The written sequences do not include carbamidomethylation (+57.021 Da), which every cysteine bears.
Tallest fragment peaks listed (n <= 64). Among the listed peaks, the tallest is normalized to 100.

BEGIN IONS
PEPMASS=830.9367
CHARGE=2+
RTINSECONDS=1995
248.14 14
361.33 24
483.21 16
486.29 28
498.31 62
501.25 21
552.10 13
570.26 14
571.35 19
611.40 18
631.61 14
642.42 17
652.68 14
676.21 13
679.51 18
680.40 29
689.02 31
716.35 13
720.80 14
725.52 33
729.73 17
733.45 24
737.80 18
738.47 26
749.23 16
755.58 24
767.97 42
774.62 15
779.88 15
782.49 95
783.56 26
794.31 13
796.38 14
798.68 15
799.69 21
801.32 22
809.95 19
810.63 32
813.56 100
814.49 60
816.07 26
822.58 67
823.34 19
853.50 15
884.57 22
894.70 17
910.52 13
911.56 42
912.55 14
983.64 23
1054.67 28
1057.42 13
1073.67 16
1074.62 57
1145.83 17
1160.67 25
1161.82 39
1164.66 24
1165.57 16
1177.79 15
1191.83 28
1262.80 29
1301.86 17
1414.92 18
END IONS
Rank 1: SVVNTSYQGNIHLTK
Confidence: 99%
Modifications: none
Molecular formula: C72H117N21O24
Calculated mass: 1659.8580 Da
Cleavages seen: 10 of 14
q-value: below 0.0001
Precursor neutral mass: 1659.859 Da
Explained peaks: 248.14: y2; 361.33: y3; 498.31: y4; 501.25: b5; 570.26: b6-H2O; 571.35: b6-NH3; 611.40: y5; 631.61: y11²⁺; 725.52: y6; 733.45: b7-H2O; 782.49: y7; 783.56: y7 13C; 910.52: y8; 1073.67: y9; 1160.67: y10

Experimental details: Source organism: Cutibacterium granulosum DSM 20700. Digestion was done with trypsin. These are CID spectra acquired on Orbitrap Fusion Lumos. Expect fragment mass errors of up to 0.5 m/z.